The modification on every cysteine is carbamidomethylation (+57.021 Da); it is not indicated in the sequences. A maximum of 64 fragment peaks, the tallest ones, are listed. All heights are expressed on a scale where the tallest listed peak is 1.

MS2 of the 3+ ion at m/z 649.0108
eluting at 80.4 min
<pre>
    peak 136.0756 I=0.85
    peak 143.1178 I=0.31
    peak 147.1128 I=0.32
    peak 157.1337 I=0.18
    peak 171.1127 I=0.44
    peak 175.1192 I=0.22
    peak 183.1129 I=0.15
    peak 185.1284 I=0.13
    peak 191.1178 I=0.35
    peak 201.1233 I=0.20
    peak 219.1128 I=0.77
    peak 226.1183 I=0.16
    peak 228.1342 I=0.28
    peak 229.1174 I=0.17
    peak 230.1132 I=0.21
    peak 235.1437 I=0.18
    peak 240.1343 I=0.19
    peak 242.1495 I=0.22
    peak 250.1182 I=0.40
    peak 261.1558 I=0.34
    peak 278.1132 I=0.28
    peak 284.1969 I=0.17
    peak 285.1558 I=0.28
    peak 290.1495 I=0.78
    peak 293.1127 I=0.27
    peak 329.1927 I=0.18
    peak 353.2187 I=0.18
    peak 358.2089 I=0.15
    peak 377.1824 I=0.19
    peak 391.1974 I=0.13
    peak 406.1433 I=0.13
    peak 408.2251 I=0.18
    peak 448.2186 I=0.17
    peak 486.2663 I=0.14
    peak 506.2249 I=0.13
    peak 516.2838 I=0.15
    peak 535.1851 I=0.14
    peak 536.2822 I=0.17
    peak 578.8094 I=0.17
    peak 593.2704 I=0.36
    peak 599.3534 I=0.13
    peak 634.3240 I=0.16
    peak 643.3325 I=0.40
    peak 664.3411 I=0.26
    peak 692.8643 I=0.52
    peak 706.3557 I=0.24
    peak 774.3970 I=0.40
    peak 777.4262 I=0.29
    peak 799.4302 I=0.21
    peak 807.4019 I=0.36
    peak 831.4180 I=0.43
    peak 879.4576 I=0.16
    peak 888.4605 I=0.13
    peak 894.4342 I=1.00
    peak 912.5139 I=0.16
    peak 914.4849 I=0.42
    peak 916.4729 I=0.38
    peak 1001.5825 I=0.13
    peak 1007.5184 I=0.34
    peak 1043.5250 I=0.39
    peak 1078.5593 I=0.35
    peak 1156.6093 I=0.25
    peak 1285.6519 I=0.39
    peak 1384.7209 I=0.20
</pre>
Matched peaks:
136.08	imm. Y
692.86	y11(2+)
171.11	b2
831.42	y13(2+)
914.48	y7
643.33	y10(2+)
250.12	internal NY-CO
774.40	y12(2+)
1285.65	y10
1043.53	y8
916.47	y15(2+)
261.16	y2
147.11	y1
143.12	a2
777.43	y6
285.16	internal GLN
278.11	internal NY
228.13	internal LN
664.34	y5
1156.61	y9
242.15	internal LQ
201.12	internal VE-CO
1384.72	y11
377.18	internal NYV
408.23	y3
578.81	y9(2+)
448.22	internal GLNY
284.20	b3
229.12	internal VE
536.28	y4
634.32	y10-H2O(2+)
391.20	y3-NH3
506.22	internal NYVE
ID: LGLNYVEIEHLQQFNK
Conf.: 99%
Elemental formula: C89H137N23O26
Precursor mass error: +0.0 ppm
Share of listed intensity explained: 55%
Backbone bonds with an ion: 15 of 15
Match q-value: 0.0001
Protein's organism: Giardia intestinalis
Likely co-fragmented peptide: FAALSTLAEMSR, charge 2, m/z 648.84; its peaks: y1 175.12, b2 219.11, b3 290.15, y5 593.27, y6 706.36, y7 807.40, y8 894.43, y9 1007.52, y10 1078.56

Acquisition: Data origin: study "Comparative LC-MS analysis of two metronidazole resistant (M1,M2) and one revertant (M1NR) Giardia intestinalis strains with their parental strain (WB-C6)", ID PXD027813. Biological source: Giardia lamblia ATCC 50803. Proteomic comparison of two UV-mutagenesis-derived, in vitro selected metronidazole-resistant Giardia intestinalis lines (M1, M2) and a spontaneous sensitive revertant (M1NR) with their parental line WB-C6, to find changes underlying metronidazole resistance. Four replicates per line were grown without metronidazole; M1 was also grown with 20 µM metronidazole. Sample details: material: trophozoite cells; medium: TYI-S-33; strain: WB-C6; genotype: parental, metronidazole sensitive. The peptides come from proteins digested with trypsin. Note that the data were acquired on Q Exactive Plus with HCD fragmentation.